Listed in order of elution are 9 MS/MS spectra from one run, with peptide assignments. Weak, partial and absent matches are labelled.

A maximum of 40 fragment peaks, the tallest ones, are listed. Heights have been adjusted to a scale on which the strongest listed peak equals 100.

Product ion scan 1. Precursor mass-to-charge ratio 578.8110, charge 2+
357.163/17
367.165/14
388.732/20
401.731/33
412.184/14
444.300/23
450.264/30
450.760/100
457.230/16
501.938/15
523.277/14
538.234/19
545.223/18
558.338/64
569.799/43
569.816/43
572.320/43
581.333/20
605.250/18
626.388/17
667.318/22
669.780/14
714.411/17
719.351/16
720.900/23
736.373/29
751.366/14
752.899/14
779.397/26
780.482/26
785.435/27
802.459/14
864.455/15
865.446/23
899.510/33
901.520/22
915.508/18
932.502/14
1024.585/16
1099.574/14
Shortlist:
- QEPPFNVVAR [90%]
Annotated peaks:
* 401.731 = y7(2+)
* 444.300 = y4
* 450.264 = y8(2+)
* 558.338 = y5
* 569.799 = precursor-H2O(2+)
* 785.435 = y7-NH3
* 802.459 = y7
* 899.510 = y8

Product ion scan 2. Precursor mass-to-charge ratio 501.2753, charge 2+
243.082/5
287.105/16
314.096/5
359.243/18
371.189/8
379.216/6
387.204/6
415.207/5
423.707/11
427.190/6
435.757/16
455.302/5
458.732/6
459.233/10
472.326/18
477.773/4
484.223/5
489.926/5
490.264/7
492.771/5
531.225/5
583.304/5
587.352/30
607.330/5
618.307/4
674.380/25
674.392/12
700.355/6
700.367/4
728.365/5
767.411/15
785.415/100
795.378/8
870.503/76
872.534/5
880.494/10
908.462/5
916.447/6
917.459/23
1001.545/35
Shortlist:
- MSDPVLALR [90%]
Annotated peaks:
* 359.243 = y3
* 435.757 = y8(2+)
* 455.302 = y4-NH3
* 472.326 = y4
* 492.771 = precursor-NH3(2+)
* 870.503 = y8
* 1001.545 = precursor

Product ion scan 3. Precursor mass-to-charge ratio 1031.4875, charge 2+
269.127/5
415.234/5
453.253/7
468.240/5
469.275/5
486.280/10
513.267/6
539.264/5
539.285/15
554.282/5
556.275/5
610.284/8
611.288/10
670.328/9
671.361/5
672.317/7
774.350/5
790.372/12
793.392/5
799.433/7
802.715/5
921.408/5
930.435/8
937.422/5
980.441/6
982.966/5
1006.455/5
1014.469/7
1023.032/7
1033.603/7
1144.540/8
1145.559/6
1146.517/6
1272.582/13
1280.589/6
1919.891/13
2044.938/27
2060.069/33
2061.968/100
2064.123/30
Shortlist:
- AALEGANYQDVM(+15.99)IMSYAAK [85%]
- anything else [15%]
Annotated peaks:
* 513.267 = b6
* 539.285 = y5
* 610.284 = b7-NH3
* 670.328 = y6
* 790.372 = b8
* 930.435 = y8
* 1144.540 = y10
* 1272.582 = y11
* 1919.891 = y17
* 2061.968 = precursor

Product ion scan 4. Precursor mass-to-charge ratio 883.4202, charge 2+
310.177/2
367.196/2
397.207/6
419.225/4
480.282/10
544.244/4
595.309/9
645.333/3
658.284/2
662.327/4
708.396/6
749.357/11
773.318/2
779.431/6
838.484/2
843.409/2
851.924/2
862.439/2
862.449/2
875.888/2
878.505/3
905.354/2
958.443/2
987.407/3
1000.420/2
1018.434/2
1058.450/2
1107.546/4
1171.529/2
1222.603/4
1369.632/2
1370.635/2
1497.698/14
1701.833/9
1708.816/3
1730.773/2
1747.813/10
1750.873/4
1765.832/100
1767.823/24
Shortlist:
- GPLEM(+15.99)NDDVALDLGYK [99%]
Annotated peaks:
* 310.177 = y2
* 367.196 = y3
* 397.207 = b4
* 480.282 = y4
* 544.244 = b5
* 595.309 = y5
* 658.284 = b6
* 708.396 = y6
* 773.318 = b7
* 779.431 = y7
* 878.505 = y8
* 987.407 = b9
* 1058.450 = b10
* 1171.529 = b11
* 1222.603 = y11
* 1369.632 = y12
* 1370.635 = y12 iso1
* 1708.816 = y15
* 1765.832 = precursor

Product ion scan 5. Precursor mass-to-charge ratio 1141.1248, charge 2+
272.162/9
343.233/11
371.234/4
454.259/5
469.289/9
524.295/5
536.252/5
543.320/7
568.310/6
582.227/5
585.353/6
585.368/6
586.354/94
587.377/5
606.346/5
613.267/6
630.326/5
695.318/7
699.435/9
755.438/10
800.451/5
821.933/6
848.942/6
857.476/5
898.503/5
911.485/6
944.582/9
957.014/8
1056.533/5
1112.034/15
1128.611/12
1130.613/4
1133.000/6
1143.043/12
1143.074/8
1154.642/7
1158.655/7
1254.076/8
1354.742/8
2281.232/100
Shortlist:
- SALVTIGGTGAQAPDAATIPASALK [90%]
Annotated peaks:
* 272.162 = b3
* 343.233 = a4
* 371.234 = b4
* 454.259 = b5-H2O
* 585.368 = b6
* 586.354 = y6
* 699.435 = y7
* 800.451 = b9
* 848.942 = y19(2+)
* 857.476 = b10
* 1154.642 = y12
* 2281.232 = precursor

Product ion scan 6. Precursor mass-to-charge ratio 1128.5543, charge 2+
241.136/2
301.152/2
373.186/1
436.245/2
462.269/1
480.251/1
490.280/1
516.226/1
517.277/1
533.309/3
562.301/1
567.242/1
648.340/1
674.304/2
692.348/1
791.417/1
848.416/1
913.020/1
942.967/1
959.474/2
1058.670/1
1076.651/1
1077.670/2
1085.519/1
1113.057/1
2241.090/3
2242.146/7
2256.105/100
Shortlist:
- YGAAVVVMAFDEVGQADTEKR [60%]
- anything else [40%]
Annotated peaks:
* 533.309 = y4
* 648.340 = y5
* 791.417 = b8
* 848.416 = y15(2+)
* 2256.105 = precursor

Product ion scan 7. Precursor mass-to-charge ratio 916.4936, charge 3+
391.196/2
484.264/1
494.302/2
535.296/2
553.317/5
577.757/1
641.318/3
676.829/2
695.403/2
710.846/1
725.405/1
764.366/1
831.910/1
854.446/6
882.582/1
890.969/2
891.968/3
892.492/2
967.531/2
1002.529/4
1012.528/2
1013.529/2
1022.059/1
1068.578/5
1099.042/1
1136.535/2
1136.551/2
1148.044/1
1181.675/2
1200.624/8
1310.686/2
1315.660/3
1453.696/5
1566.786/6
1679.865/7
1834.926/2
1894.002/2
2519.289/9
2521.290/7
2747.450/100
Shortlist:
- KVTGSDAHDRVDATIITLETAVHAAR [90%]
Annotated peaks:
* 484.264 = y9(2+)
* 553.317 = y5
* 641.318 = b12(2+)
* 676.829 = b13(2+)
* 725.405 = y7
* 854.446 = y8
* 890.969 = b17(2+)
* 967.531 = y9
* 1068.578 = y10
* 1181.675 = y11
* 1453.696 = b14
* 1566.786 = b15
* 1679.865 = b16
* 1894.002 = b18
* 2747.450 = precursor

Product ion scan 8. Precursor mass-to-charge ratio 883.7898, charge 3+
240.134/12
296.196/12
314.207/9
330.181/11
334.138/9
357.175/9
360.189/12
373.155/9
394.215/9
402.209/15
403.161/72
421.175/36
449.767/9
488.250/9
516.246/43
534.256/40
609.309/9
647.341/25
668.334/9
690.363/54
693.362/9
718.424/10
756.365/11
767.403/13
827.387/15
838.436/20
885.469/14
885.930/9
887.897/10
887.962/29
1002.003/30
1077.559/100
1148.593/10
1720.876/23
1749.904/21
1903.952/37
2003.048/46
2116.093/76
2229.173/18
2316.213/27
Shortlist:
- DAFSILVEGGQVGEVAPAAFPGPHGAR [90%]
Annotated peaks:
* 240.134 = APA internal
* 296.196 = SIL-H2O internal
* 314.207 = SIL internal
* 334.138 = b3
* 357.175 = GEVA internal
* 403.161 = b4-H2O
* 421.175 = b4
* 516.246 = b5-H2O
* 534.256 = b5
* 647.341 = b6
* 838.436 = y8
* 887.962 = y19(2+)
* 1002.003 = y21(2+)
* 1077.559 = y11
* 1148.593 = y12
* 1903.952 = y20
* 2003.048 = y21
* 2116.093 = y22
* 2229.173 = y23
* 2316.213 = y24

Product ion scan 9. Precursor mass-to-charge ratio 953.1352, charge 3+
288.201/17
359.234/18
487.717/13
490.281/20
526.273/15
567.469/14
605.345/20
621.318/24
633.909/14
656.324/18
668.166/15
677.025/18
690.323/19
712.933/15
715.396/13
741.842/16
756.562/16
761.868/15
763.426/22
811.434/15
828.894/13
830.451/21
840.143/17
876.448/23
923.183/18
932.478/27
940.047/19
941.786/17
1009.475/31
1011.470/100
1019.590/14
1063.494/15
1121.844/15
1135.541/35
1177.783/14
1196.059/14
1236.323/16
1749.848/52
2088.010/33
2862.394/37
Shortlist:
- LKEAQNSAAMLTTFNEVDM(+15.99)SAVMALR [55%]
- anything else [45%]
Annotated peaks:
* 288.201 = y2
* 359.234 = y3
* 490.281 = y4
* 621.318 = b12-NH3(2+)
* 830.451 = y8-CH4SO
* 876.448 = y8-H2O
* 1009.475 = y9
* 1135.541 = y21-H2O(2+)
* 1749.848 = b16

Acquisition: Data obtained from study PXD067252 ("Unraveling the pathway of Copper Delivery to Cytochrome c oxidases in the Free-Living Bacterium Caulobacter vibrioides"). The biological source of the sample is Caulobacter vibrioides NA1000. Recorded for this sample: strain: NA1000; material: whole cells. Peptides were produced with trypsin as the protease. Analysis was carried out on timsTOF Pro.